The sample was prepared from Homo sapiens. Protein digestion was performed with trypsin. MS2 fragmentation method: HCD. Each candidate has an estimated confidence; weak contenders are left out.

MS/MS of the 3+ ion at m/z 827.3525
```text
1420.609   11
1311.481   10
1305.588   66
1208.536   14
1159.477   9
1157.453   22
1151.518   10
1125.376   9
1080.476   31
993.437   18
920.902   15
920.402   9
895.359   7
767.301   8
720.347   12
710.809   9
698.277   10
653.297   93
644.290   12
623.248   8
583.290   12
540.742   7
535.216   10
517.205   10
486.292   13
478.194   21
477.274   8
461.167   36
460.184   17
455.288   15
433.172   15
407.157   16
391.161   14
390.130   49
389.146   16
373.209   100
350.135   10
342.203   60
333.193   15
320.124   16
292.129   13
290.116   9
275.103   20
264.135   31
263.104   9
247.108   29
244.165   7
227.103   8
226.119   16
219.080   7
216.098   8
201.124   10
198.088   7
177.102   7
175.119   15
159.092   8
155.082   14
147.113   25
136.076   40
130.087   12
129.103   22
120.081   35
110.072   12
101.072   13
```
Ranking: {"QYDAYGSAGFDPGASGSQ(deam)HSYWK": "99%"}
Modifications: deamidation on Q18 | Chemical formula: C111H146N28O38 | Calculated monoisotopic mass: 2479.0353 Da | Mass error: +0.2 ppm | Organism: Homo sapiens | Order not shown by the fragments: Q1-Y2, S7-F10, G16-Q18, S20-Y21
Assignments: a1 (101.072) | immonium H (110.072) | immonium F (120.081) | y1-H2O (129.103) | y1-NH3 (130.087) | immonium Y (136.076) | y1 (147.113) | int PG (155.082) | immonium W (159.092) | int GSA-H2O (198.088) | int GSA (216.098) | int PGA (226.119) | int FD (263.104) | a2 (264.135) | b2-NH3 (275.103) | b2 (292.129) | int GFD (320.124) | y2 (333.193) | int YDA (350.135) | b3-H2O (389.146) | b3-NH3 (390.130) | int AGFD (391.161) | b3 (407.157) | b4-H2O (460.184) | b4-NH3 (461.167) | b4 (478.194) | int Q(deam)HSY (517.205) | y9(2+) (540.742) | y4 (583.290) | b5-H2O (623.248) | y12-H2O(2+) (644.290) | y12(2+) (653.297) | b6 (698.277) | y13(2+) (710.809) | y5 (720.347) | b7-H2O (767.301) | b9-H2O (895.359) | y18(2+) (920.402) | y18(2+) isotope (920.902) | y8 (993.437) | y9 (1080.476) | y10 (1151.518) | b11-H2O (1157.453) | y11 (1208.536) | y12 (1305.588) | y13 (1420.609)